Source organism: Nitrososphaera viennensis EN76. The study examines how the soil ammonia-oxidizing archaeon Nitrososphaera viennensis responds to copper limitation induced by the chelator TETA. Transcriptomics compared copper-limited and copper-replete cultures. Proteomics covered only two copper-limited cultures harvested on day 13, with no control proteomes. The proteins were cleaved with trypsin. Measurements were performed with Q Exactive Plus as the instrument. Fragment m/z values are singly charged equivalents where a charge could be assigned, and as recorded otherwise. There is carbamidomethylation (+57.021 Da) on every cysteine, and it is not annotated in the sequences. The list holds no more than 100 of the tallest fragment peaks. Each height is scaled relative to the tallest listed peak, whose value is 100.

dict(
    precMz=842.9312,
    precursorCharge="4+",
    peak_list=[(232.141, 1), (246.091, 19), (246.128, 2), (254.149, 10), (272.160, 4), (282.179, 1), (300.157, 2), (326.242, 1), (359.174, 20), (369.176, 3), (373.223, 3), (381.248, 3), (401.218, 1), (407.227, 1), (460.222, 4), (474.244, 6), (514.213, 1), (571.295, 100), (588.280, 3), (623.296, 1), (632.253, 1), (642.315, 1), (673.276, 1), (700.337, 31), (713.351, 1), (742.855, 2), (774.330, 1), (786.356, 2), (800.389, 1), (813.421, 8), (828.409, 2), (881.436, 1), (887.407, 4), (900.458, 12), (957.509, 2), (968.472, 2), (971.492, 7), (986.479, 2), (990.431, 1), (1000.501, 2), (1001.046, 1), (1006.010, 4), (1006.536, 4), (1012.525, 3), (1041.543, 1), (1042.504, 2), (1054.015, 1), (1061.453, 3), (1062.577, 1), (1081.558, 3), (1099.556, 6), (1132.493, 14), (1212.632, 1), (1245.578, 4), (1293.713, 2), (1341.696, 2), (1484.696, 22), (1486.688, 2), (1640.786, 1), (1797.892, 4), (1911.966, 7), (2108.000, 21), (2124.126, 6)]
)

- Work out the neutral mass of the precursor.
  That works out to 3367.696 Da: (m/z − 1.00728) × 4.

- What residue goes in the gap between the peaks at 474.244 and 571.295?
  With a residue mass of 97.053, proline (P) matches the gap of 97.051.

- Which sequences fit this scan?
  NMITGASEADAAILVISVKPGETEASIEPGGQGR [0.99]

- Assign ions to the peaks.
  y2 = 232.141, b2 = 246.091, internal ITG-H2O = 254.149, internal ITG = 272.160, internal ILV = 326.242, b3 = 359.174, b4 = 460.222, y5 = 474.244, internal PGETE = 514.213, y6 = 571.295, b6 = 588.280, y7 = 700.337, y15^2+ = 742.855, y8 = 813.421, y9 = 900.458, y10 = 971.492, b11 = 1061.453, y21^2+ = 1062.577, b12 = 1132.493, b13 = 1245.578, y15 = 1484.696, y19 = 1911.966, y21 = 2124.126

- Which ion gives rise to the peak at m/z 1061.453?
  The peak at m/z 1061.453 is assigned to b11, which represents the first 11 residues (NMITGASEADA), charge 1+.

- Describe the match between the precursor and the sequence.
  Theory gives m/z 842.9305; the error is then +0.8 ppm.